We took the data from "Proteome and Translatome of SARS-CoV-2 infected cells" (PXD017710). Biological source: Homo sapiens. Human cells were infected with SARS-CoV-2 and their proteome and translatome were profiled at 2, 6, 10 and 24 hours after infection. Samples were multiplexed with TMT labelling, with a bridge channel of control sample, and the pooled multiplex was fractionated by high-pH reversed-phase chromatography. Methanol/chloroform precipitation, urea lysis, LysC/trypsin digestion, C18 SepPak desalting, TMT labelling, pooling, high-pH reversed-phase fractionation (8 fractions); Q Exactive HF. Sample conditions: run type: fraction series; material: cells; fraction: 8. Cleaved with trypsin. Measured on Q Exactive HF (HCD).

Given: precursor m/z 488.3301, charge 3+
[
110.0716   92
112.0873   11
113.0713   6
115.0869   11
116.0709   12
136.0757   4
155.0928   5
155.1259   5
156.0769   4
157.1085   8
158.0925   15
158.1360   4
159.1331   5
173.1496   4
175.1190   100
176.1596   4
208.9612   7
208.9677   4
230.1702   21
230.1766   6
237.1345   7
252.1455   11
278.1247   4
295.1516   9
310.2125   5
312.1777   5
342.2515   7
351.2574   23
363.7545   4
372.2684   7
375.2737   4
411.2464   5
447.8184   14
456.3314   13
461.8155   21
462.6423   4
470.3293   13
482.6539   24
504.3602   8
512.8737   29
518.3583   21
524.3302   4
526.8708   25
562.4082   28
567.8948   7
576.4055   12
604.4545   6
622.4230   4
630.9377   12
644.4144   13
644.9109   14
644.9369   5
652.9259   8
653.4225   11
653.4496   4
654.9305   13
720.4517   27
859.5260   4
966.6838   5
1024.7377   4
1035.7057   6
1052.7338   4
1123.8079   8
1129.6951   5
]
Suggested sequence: [TMT6plex]-K[TMT6plex]RPVIVHR
Est. probability: 0.99
Mods: a TMT 6/10/11-plex tag on the N-terminus and a TMT 6/10/11-plex tag on K1
Chemical formula: C61[13C]8H121N19[15N]2O13
Intensity explained: 59%
From protein: Threonine--tRNA ligase 1, cytoplasmic (TARS1, P26639)
Location: 584-591
Protein's organism: Homo sapiens
Neutral mass: 1461.968 Da
Fragment ions: y1 at 175.1190, immonium H at 110.0716, y6 at 720.4517, b5++ at 526.8708, parent-NH3+++ at 482.6539, intact tag at 230.1702, b5-NH3++ at 518.3583, b4-NH3++ at 461.8155, y1-NH3 at 158.0925, b4++ at 470.3293, b6++ at 576.4055, immonium R-NH3 at 112.0873, y2-NH3 at 295.1516, y1-H2O at 157.1085, b6-NH3++ at 567.8948, int. VH at 237.1345, b2++ at 372.2684, b5-NH3 at 1035.7057, int. PVI at 310.2125, b7++ at 644.9369, y3 at 411.2464, y2 at 312.1777, b2-NH3++ at 363.7545, y4 at 524.3302, b5 at 1052.7338, a5 at 1024.7377, y7-NH3 at 859.5260